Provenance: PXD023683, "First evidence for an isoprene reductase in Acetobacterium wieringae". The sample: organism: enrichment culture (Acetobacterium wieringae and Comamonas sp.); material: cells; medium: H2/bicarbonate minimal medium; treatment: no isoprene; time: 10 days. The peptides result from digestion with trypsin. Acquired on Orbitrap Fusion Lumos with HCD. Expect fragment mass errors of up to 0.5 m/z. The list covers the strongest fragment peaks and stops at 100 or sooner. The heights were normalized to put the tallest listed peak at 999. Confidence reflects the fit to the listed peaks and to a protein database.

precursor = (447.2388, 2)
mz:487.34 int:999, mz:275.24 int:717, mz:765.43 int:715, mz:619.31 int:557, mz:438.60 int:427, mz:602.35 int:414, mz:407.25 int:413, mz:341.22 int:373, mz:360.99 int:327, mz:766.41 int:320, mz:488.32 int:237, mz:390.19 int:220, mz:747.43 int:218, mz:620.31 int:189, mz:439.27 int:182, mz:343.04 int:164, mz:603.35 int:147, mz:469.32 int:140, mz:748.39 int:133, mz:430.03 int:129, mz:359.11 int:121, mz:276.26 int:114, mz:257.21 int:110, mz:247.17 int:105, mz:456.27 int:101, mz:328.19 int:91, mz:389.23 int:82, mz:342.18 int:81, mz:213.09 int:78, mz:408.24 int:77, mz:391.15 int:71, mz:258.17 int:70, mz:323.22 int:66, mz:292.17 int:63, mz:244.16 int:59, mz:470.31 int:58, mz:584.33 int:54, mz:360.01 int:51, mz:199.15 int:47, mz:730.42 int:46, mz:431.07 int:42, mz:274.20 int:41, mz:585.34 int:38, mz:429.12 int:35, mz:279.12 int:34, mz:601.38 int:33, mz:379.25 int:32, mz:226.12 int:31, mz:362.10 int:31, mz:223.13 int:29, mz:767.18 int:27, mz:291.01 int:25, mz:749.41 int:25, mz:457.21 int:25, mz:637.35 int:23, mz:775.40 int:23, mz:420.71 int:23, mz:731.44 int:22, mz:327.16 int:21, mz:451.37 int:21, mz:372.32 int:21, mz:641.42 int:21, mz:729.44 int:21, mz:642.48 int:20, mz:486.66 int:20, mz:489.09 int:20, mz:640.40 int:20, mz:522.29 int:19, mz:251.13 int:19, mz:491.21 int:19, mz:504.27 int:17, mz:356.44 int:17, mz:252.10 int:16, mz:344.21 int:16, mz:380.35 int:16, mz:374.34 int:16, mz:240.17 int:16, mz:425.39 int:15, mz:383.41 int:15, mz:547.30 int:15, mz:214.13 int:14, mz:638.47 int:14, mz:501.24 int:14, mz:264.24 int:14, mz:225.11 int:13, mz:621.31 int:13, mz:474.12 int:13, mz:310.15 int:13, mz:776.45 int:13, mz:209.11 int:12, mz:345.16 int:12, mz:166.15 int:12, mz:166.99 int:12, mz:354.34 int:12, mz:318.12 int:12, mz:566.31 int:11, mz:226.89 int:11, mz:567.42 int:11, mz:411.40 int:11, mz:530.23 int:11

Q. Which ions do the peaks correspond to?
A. 275.24 y2 +KK | 487.34 y4 +PD | 602.35 y5 +D | 765.43 y6 +Y | 292.17 b2 +KY | 407.25 b3 +D | 619.31 b5 +PD | 747.43 b6 +K | 257.21 y2-H2O | 372.32 y3-H2O | 469.32 y4-H2O | 584.33 y5-H2O | 274.20 b2-H2O | 389.23 b3-H2O | 601.38 b5-H2O | 729.44 b6-H2O | 730.42 b6-NH3 | 379.25 a3 | 390.19 b3-NH3 or y3 | 438.60 parent-H2O++ | 408.24 b3 isotope | 488.32 y4 isotope | 603.35 y5 isotope | 620.31 b5 isotope | 731.44 b6-NH3 isotope | 766.41 y6 isotope

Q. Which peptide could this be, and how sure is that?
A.
#1 KYDPDKK (prob. 99%)

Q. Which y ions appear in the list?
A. y2, y4, y5 and y6.

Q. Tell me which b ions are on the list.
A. b2, b3, b5 and b6.

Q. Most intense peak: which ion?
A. Ion y4 is the peak at m/z 487.34: the last 4 residues (PDKK), charge 1+.

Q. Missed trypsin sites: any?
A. 2; cleavage was missed after K1 and K6.